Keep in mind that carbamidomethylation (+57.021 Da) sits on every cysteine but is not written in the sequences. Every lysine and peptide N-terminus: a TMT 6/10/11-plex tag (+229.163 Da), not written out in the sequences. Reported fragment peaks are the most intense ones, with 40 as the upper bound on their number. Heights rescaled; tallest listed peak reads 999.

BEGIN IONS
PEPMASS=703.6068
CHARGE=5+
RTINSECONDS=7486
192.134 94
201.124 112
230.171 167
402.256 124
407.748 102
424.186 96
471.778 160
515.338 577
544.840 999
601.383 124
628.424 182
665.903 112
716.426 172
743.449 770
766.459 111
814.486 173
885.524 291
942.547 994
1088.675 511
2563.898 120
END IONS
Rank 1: TALLDAAGVASLLSTAEAVVTEIPKEEK - 0.90
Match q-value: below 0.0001
From protein: 60 kDa heat shock protein, mitochondrial (hspd1, Q803B0)
Protein positions: 527-554
Neutral mass: 3512.998 Da
Order not fixed by the main ion series: T1-A2, V9-V20, P24-K28
What each peak is: y5++ = 544.840; b8+ = 942.547; b5+ = 743.449; b3+ = 515.338; y5+ = 1088.675; b7+ = 885.524; b4+ = 628.424; b6+ = 814.486; y8++ = 716.426; tag ion = 230.171; y6++ = 601.383; b2+ = 402.256; y7++ = 665.903; internal SL = 201.124

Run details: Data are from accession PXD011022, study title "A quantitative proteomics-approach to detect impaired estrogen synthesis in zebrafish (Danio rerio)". The material is from Danio rerio. The sample: material: testis; time: 21 days exposure. Digestion was done with trypsin. Tandem mass spectra were obtained on Q Exactive.